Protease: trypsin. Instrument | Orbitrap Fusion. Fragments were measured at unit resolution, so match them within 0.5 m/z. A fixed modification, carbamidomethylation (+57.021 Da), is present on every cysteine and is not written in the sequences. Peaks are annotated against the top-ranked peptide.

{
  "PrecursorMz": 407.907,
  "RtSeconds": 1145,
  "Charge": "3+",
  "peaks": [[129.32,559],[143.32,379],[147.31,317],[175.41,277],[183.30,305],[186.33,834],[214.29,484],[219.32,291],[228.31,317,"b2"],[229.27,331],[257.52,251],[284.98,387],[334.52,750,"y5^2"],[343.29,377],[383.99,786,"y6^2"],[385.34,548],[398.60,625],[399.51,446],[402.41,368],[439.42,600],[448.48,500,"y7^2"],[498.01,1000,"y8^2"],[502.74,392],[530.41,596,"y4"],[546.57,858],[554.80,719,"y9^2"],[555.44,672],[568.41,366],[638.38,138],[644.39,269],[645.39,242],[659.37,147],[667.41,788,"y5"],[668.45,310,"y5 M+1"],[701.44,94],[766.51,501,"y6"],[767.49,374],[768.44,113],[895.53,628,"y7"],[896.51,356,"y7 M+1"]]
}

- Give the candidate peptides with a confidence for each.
  * INVEVHNIRK [99%]